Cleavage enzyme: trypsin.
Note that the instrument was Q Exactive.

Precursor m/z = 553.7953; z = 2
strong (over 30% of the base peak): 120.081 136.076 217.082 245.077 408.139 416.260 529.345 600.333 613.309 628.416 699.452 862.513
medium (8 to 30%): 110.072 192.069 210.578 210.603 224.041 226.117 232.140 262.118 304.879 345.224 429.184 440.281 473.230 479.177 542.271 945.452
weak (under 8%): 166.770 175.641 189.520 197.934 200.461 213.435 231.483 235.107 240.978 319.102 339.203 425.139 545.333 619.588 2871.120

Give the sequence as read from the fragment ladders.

The precursor's neutral mass is 1105.576 Da, given m/z 553.7953 and charge 2+.

y series, read from the C-terminus, beginning at water plus a proton (19.018):
y2 232.140: +213.122 = a gap that may be G + R, or N + V (this step gives no order)
y3 345.224: +113.084 = L/I
y4 416.260: +71.036 = A
y5 529.345: +113.085 = L/I
y6 628.416: +99.071 = V
y7 699.452: +71.036 = A
y8 862.513: +163.061 = Y
Remainder from the last y ion to MH+: 244.07 = a gap that may be D + E, or M(+15.99) + P (this step gives no order)

With a proton (1.007) as the starting point, the b ladder from the N-terminus reads:
b2 245.077: +244.070 = a gap that may be D + E, or M(+15.99) + P (this step gives no order)
b3 408.139: +163.062 = Y
b4 479.177: +71.038 = A

Combined: [244.070 Da]YAVLAL[213.122 Da]. These steps give only the mass of each gap. Leu and Ile weigh the same, so both are written L.

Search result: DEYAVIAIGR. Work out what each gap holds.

244.070 = DE (calculated 244.070)
213.122 = GR (calculated 213.123)
Calculated mass 1105.577 Da; observed 1105.576 Da.

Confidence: 0.99
Ions assigned:
| m/z | ion |
|---|---|
| 529.35 | y5 |
| 245.08 | b2 |
| 136.08 | imm(Y) |
| 699.45 | y7 |
| 628.42 | y6 |
| 217.08 | a2 |
| 416.26 | y4 |
| 408.14 | b3 |
| 862.51 | y8 |
| 479.18 | b4 |
| 232.14 | y2 |
| 345.22 | y3 |
| 235.11 | int YA |